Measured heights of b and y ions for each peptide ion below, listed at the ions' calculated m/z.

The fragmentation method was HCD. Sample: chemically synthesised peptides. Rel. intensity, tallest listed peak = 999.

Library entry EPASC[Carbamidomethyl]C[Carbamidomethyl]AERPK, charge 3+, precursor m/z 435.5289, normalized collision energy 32
147.113; 125 [y1]
244.166; 322 [y2]
380.692; 223 [y6++]
400.267; 274 [y3]
460.707; 828 [y7++]
504.223; 751 [y8++]
529.309; 553 [y4]
539.742; 443 [y9++]
600.346; 833 [y5]
760.377; 999 [y6]
920.408; 207 [y7]

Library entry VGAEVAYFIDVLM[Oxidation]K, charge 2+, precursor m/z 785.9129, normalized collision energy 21
147.113; 130 [y1]
157.097; 95 [b2]
228.134; 108 [b3]
294.148; 206 [y2]
357.177; 623 [b4]
407.232; 243 [y3]
456.245; 640 [b5]
506.301; 170 [y4]
527.282; 618 [b6]
621.328; 400 [y5]
672.349; 160 [y11++]
690.346; 395 [b7]
707.868; 105 [y12++]
734.412; 343 [y6]
736.379; 65 [y13++]
837.414; 176 [b8]
881.480; 669 [y7]
950.498; 220 [b9]
1044.543; 955 [y8]
1065.525; 124 [b10]
1115.581; 999 [y9]
1164.594; 60 [b11]
1214.649; 267 [y10]

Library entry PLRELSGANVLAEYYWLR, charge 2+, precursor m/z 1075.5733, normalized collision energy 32
175.119; 999 [y1]
211.144; 109 [b2]
288.203; 138 [y2]
367.245; 326 [b3]
469.756; 131 [b9++]
474.282; 142 [y3]
496.288; 174 [b4]
519.291; 240 [b10++]
575.833; 136 [b11++]
609.372; 107 [b5]
611.351; 149 [b12++]
637.346; 134 [y4]
675.872; 297 [b13++]
696.404; 45 [b6]
753.425; 53 [b7]
757.404; 134 [b14++]
800.409; 688 [y5]
824.462; 73 [b8]
929.452; 160 [y6]
931.975; 50 [b16++]
938.505; 141 [b9]
970.505; 250 [y16++]
988.517; 39 [b17++]
1000.489; 266 [y7]
1027.047; 71 [y17++]
1037.574; 213 [b10]
1113.573; 286 [y8]
1150.658; 191 [b11]
1212.641; 143 [y9]
1221.695; 176 [b12]
1326.684; 243 [y10]
1350.738; 560 [b13]
1397.721; 107 [y11]
1454.743; 289 [y12]
1513.801; 161 [b14]
1541.775; 394 [y13]
1654.859; 283 [y14]
1676.864; 187 [b15]
1783.901; 253 [y15]
1862.944; 79 [b16]
1976.028; 180 [b17]

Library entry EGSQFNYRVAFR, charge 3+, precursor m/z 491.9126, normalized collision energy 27
175.119; 23 [y1]
187.071; 15 [b2]
322.187; 21 [y2]
324.701; 55 [y5++]
393.224; 40 [y3]
406.232; 174 [y6++]
463.254; 478 [y7++]
492.293; 138 [y4]
536.788; 999 [y8++]
600.817; 163 [y9++]
644.333; 150 [y10++]
672.844; 110 [y11++]

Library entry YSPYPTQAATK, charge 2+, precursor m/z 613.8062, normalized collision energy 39
147.113; 53 [y1]
248.160; 70 [y2]
251.103; 67 [b2]
319.198; 78 [y3]
348.155; 25 [b3]
358.701; 167 [y7++]
390.235; 143 [y4]
440.232; 22 [y8++]
488.759; 5 [y9++]
518.293; 91 [y5]
619.341; 158 [y6]
716.394; 999 [y7]
879.457; 125 [y8]
976.510; 83 [y9]

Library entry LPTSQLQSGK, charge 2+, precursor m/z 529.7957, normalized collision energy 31
147.113; 308 [y1]
399.224; 82 [b4]
419.225; 150 [y4]
640.366; 101 [b6]
660.367; 999 [y6]
912.479; 54 [b9]

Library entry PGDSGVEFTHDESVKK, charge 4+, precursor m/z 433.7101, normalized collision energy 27
147.113; 197 [y1]
155.081; 92 [b2]
231.158; 18 [y4++]
270.108; 395 [b3]
275.208; 80 [y2]
357.140; 68 [b4]
364.189; 58 [y9+++]
407.203; 34 [y10+++]
414.162; 999 [b5]
421.722; 271 [y7++]
440.226; 21 [y11+++]
461.308; 31 [y4]
472.246; 359 [y8++]
513.230; 259 [b6]
514.228; 56 [b10++]
545.780; 742 [y9++]
590.351; 58 [y5]
610.301; 941 [y10++]
642.273; 57 [b7]
659.836; 24 [y11++]
705.378; 119 [y6]
842.437; 66 [y7]
943.484; 32 [y8]

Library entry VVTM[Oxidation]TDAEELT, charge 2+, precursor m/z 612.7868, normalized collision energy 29
120.066; 999 [y1]
199.144; 361 [b2]
233.150; 500 [y2]
300.192; 108 [b3]
447.227; 141 [b4]
491.235; 45 [y4]
548.275; 247 [b5]
663.302; 265 [b6]
677.299; 59 [y6]
734.339; 265 [b7]
863.382; 490 [b8]
992.424; 650 [b9]
1105.508; 41 [b10]

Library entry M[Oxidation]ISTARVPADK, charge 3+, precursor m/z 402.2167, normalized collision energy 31
147.113; 460 [y1]
215.618; 60 [y4++]
261.127; 45 [b2]
262.140; 259 [y2]
333.177; 83 [y3]
343.203; 33 [y6++]
348.159; 12 [b3]
378.722; 106 [y7++]
429.246; 195 [y8++]
430.230; 310 [y4]
472.762; 999 [y9++]
529.298; 166 [y5]
529.304; 166 [y10++]
756.436; 78 [y7]
857.484; 47 [y8]
944.516; 45 [y9]

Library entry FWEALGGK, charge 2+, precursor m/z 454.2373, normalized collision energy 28
147.113; 45 [y1]
204.134; 36 [y2]
261.156; 138 [y3]
334.155; 290 [b2]
374.240; 76 [y4]
380.703; 65 [y7++]
445.277; 193 [y5]
463.198; 30 [b3]
534.235; 16 [b4]
574.320; 999 [y6]
647.319; 7 [b5]
760.399; 364 [y7]

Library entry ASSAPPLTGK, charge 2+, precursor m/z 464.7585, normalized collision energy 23
147.113; 162 [y1]
159.076; 145 [b2]
246.108; 72 [b3]
306.689; 230 [y6++]
317.146; 86 [b4]
342.208; 26 [y7++]
429.240; 32 [y9++]
515.319; 62 [y5]
612.372; 999 [y6]
683.409; 98 [y7]
770.441; 284 [y8]

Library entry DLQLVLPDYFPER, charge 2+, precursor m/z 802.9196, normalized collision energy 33
175.119; 65 [y1]
229.118; 197 [b2]
304.162; 6 [y2]
357.177; 636 [b3]
401.214; 104 [y3]
462.217; 31 [y7++]
470.261; 447 [b4]
518.759; 10 [y8++]
548.283; 48 [y4]
569.329; 177 [b5]
682.413; 27 [b6]
711.346; 376 [y5]
826.373; 43 [y6]
923.426; 999 [y7]
1036.510; 722 [y8]
1135.578; 388 [y9]
1248.662; 204 [y10]
1376.721; 10 [y11]

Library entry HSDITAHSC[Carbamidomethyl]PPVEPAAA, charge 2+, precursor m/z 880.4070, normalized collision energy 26
225.098; 133 [b2]
329.182; 999 [y4]
458.225; 106 [y5]
625.294; 107 [b6]
651.798; 213 [b12++]
716.320; 763 [b13++]
751.398; 779 [y8]
764.846; 126 [b14++]
800.365; 460 [b15++]
835.883; 507 [b16++]
1009.416; 599 [b9]
1135.520; 111 [y11]
1302.590; 258 [b12]
1431.632; 692 [b13]

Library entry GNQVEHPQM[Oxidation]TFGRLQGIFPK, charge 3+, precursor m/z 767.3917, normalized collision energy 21
147.113; 207 [y1]
244.166; 971 [y2]
300.130; 280 [b3]
391.234; 159 [y3]
399.199; 225 [b4]
528.241; 204 [b5]
665.300; 435 [b6]
818.437; 848 [y14++]
886.967; 583 [y15++]
951.488; 580 [y16++]
955.471; 229 [b17++]
1001.022; 243 [y17++]
1029.005; 999 [b18++]